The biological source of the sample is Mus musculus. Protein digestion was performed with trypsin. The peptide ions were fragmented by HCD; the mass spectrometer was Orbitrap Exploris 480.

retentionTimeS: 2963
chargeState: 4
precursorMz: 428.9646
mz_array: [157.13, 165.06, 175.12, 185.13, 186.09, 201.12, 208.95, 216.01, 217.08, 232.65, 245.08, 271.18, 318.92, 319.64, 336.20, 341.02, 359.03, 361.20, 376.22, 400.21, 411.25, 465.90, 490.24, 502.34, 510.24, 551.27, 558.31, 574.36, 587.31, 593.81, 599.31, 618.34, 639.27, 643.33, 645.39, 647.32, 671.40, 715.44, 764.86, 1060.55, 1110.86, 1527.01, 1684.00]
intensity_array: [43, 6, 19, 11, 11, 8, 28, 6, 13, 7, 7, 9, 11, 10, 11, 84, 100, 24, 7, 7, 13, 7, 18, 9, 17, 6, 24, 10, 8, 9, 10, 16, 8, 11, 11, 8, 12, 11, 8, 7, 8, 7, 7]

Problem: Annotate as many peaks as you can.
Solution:
157.13: a2
175.12: y1
185.13: b2
361.20: y2
490.24: y3
510.24: y12³⁺
599.31: y9²⁺
618.34: y4
764.86: y12²⁺
1060.55: y8

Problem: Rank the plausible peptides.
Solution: ALDESHNQSLKEWR
Reliability: very high
Other possibilities: nothing close

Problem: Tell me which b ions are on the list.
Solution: b2.

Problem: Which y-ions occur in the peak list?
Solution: y1, y2, y3, y4, y8, y9 and y12.

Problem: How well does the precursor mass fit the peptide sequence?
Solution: Against the calculated m/z of 428.9642, the error is +0.9 ppm.

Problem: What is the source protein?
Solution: Serine/threonine-protein kinase 10 (Stk10, O55098), residues 900 to 913.